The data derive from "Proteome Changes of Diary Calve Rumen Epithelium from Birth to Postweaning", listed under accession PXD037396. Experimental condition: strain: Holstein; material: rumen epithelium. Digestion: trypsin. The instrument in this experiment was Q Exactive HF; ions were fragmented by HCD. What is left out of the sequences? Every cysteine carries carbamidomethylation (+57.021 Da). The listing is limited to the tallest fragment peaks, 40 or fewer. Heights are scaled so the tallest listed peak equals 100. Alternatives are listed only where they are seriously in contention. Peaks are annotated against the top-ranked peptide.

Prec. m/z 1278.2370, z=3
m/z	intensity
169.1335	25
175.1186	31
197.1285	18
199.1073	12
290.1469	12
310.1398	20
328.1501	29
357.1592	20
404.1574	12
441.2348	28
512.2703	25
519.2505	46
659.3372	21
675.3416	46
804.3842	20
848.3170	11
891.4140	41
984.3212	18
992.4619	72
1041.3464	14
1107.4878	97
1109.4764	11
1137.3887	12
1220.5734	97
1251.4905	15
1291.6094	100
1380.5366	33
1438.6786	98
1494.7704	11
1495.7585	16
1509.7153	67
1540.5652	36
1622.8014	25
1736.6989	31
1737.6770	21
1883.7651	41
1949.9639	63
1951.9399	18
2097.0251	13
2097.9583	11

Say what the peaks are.
175.12 -> y1 +R, 290.15 -> y2 +D, 519.25 -> y4 +TQ, 675.34 -> y6 +GV, 804.38 -> y7 +E, 891.41 -> y8 +S, 992.46 -> y9 +T, 1107.49 -> y10 +D, 1220.57 -> y11 +L, 1291.61 -> y12 +A, 1438.68 -> y13 +F, 1509.72 -> y14 +A, 1622.80 -> y15 +L, 2097.03 -> y19, 404.16 -> b3 +DKC, 1251.49 -> b10, 1380.54 -> b11 +E, 1540.57 -> b12 +C, 1736.70 -> b14 +PV, 1883.77 -> b15 +F, 169.13 -> int(PV-CO), 197.13 -> int(PV), 199.11 -> int(PT), 310.14 -> int(PTE-H2O), 328.15 -> int(PTE), 357.16 -> int(CPV), 441.23 -> int(PTEL), 512.27 -> int(PTELA), 659.34 -> int(PTELAF)

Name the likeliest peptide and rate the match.
#1 DKCPCCYGPLECPVFPTELAFALDTSEGVTQDR (prob. 99%)